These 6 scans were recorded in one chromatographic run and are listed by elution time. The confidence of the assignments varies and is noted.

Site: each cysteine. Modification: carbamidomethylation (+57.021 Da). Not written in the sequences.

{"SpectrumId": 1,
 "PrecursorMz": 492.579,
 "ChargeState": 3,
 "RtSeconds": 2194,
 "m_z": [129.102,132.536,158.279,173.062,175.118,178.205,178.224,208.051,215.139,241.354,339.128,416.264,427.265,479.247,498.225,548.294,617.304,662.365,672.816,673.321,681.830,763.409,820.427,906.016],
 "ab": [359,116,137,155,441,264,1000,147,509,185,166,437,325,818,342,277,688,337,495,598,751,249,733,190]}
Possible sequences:
  IEFEHGTTSGK[GG]R (99%)
Species: Homo sapiens
Stretches of unproven order: F3-E4, T8-K11
Peak identities: 175.118 -> y1, 662.365 -> y5, 763.409 -> y6, 820.427 -> y7, 479.247 -> y8++, 617.304 -> y10++, 681.830 -> y11++, 672.816 -> y11-H2O++, 673.321 -> y11-NH3++, 215.139 -> a2

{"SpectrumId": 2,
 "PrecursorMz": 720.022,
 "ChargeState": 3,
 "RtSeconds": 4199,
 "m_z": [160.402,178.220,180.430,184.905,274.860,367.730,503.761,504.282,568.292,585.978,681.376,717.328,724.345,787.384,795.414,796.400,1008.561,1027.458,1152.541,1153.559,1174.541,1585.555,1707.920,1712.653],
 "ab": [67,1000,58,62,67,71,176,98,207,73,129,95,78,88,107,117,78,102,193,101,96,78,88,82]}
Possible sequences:
  [Gln->pyro-Glu]-QLAQYHAK[GG]DPNNLFM[Oxidation]VR (90%)
Species: Homo sapiens
Stretches of unproven order: Q1-H6, A7-D9, P10-N11, F14-R17
Peak identities: 568.292 -> y4, 681.376 -> y5, 795.414 -> y6, 503.761 -> y8++, 724.345 -> b6, 1152.541 -> b9

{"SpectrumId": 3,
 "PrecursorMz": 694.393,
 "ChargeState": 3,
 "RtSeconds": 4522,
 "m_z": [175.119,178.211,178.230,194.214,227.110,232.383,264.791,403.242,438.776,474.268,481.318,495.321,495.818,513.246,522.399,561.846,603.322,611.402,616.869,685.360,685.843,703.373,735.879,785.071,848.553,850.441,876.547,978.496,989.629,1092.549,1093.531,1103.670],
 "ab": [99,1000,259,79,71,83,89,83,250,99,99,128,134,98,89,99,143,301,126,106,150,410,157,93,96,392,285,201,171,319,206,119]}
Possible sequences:
  RLK[GG]VPPAINQFTQALDR (99%)
Species: Homo sapiens
Stretches of unproven order: R1-V4, P5-A7, T12-Q13, A14-D16
Peak identities: 175.119 -> y1, 474.268 -> y4, 703.373 -> y6, 850.441 -> y7, 978.496 -> y8, 1092.549 -> y9, 603.322 -> y10++, 735.879 -> y13++, 611.402 -> b4, 876.547 -> b7, 438.776 -> b7++, 989.629 -> b8, 495.321 -> b8++, 1103.670 -> b9, 685.360 -> y6-H2O, 848.553 -> a7

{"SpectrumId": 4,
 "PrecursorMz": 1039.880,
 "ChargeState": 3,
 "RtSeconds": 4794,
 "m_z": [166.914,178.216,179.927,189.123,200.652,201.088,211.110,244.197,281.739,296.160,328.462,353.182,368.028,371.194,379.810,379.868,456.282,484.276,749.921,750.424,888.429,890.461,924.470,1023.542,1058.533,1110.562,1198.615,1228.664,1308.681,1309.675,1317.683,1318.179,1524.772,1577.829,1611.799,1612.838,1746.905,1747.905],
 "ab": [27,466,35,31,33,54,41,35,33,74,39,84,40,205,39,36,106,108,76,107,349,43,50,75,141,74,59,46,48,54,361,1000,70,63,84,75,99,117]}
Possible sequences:
  EALGIPAAASFK[GG]HVSPAGAAVGIPLSEDEAK (90%)
Species: Homo sapiens
Stretches of unproven order: E1-A2, L3-G4, P6-K12, H13-V14, P16-A19, A20-V21, G22-I23, P24-K31
Peak identities: 888.429 -> y8, 1058.533 -> y10, 1228.664 -> y12, 1524.772 -> y16, 1611.799 -> y17, 924.470 -> y19++, 1317.683 -> y26++, 201.088 -> b2, 371.194 -> b4, 484.276 -> b5, 1110.562 -> y21-NH3++, 1308.681 -> y26-H2O++, 296.160 -> b3-H2O, 353.182 -> b4-H2O, 456.282 -> a5, 1318.179 -> y26++ iso1

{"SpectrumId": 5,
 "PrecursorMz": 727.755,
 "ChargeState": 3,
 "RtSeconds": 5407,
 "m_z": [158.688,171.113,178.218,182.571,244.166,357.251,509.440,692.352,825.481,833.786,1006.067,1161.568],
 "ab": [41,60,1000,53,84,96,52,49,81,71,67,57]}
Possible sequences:
  GLGSTVQEIDLTGVK[GG]LVLPK (60%)
  another sequence or form (40%)
Peak identities: 244.166 -> y2, 357.251 -> y3, 1006.067 -> y18++, 171.113 -> b2, 825.481 -> y14-NH3++

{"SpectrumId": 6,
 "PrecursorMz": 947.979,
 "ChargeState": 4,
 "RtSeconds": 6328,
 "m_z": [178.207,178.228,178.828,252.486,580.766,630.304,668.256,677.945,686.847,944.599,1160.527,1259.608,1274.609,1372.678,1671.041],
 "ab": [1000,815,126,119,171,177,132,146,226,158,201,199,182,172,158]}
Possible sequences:
  M[Oxidation]LAEDELRDAVLLVFANK[GG]QDLPNAMNAAEITDK (60%)
  another sequence or form (40%)
Peak identities: 1274.609 -> y12, 1160.527 -> b10, 580.766 -> b10++, 1259.608 -> b11, 630.304 -> b11++, 1372.678 -> b12, 686.847 -> b12++

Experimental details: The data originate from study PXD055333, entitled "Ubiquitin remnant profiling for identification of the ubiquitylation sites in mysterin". Sample organism: Homo sapiens. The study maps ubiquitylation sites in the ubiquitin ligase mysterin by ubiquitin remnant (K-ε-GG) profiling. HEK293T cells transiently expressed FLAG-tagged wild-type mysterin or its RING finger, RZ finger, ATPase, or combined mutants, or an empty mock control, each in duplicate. Conditions of this sample: strain: HEK293T; material: cells; genotype: mysterin wild type overexpression; extract: K-ε-GG ubiquitin remnant peptide enrichment. The protease used was trypsin. Data were collected with HCD fragmentation on Orbitrap Fusion Lumos.